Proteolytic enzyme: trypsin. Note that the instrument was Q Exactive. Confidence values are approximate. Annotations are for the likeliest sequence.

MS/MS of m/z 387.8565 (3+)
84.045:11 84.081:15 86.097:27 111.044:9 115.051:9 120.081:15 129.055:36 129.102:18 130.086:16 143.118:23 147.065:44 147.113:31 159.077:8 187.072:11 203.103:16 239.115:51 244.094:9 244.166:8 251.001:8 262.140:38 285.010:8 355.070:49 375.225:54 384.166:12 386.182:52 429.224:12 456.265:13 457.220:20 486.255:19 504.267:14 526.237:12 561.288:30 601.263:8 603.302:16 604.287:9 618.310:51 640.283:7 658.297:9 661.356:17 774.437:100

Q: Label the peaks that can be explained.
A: y1 = 147.113, y2 = 262.140, y3 = 375.225, y4 = 504.267, y5 = 561.288, y6 = 618.310, b2 = 239.115, b3 = 386.182, b4 = 457.220, b7 = 658.297, y1-H2O = 129.102, y1-NH3 = 130.086, y4-H2O = 486.255, b5-H2O = 526.237, b7-H2O = 640.283, a4 = 429.224, internal GG = 115.051, internal AS = 159.077, internal GE = 187.072, internal GGE = 244.094, imm. E-H2O = 84.045, imm. K-NH3 = 84.081, imm. L/I = 86.097, imm. F = 120.081

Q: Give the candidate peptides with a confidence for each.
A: THFASGGELDK
Assignment confidence: very strong